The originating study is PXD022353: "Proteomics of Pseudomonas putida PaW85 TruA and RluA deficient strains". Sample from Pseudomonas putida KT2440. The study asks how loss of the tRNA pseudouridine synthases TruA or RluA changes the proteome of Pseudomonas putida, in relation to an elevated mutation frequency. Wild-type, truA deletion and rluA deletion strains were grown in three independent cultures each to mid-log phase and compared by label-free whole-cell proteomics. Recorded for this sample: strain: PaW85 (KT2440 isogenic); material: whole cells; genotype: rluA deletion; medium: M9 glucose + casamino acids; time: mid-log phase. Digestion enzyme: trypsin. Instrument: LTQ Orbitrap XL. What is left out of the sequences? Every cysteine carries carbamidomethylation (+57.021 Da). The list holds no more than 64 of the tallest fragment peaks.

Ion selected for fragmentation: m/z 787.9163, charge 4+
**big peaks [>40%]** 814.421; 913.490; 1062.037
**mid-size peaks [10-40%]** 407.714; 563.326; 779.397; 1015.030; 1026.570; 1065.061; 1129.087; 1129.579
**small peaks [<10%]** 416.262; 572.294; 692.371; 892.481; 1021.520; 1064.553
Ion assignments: 416.262 -> y4, 563.326 -> y5, 692.371 -> y6, 779.397 -> y7, 892.481 -> y8, 1021.520 -> y9, 1062.037 -> y19 2+, 572.294 -> b5, 814.421 -> b7, 407.714 -> b7 2+, 913.490 -> b8, 1026.570 -> b9, 1015.030 -> b18 2+, 1064.553 -> b19 2+, 1129.087 -> b20 2+, 1065.061 -> b19 2+ iso1, 1129.579 -> b20 2+ iso1
Ranked matches:
1. RAIACLEVLPASEYRDALVELSEFAVAR (highly likely, 90%)
Modified residues: only the fixed ones | Error: -0.8 ppm | Explained intensity: 100% | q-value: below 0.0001 | Protein match: Octaprenyl diphosphate synthase (ispB, Q88Q11) | Residues: 293-320 | Precursor neutral mass: 3147.636 Da